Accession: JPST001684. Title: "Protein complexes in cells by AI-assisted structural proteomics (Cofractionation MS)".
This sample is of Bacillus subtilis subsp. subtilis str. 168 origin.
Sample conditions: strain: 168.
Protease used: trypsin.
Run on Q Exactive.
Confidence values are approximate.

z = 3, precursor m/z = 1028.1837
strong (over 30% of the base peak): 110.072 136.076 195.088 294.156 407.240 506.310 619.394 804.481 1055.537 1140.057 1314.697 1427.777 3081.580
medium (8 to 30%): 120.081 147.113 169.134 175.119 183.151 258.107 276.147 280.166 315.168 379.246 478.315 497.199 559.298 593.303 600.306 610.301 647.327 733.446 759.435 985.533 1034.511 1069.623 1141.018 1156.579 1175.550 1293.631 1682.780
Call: HGVIVINAPN(deam)GNTISTAEHTFAMISSLMR (doubtful, 35%) or HGVIVINAPNGN(deam)TISTAEHTFAMISSLMR (doubtful, 25%) or none of these (tentative, 40%)
Observed mass: 3081.529 Da
Annotated peaks, assuming the first:
110.07  H immonium
120.08  F immonium
175.12  y1
195.09  b2
276.15  b3-H2O
294.16  b3
379.25  a4
407.24  b4
478.32  a5
506.31  b5
593.30  y5
619.39  b6
647.33  y11^2+
733.45  b7
804.48  b8
1055.54  y9
1140.06  y21^2+
1156.58  y10
1175.55  y22^2+
1293.63  y11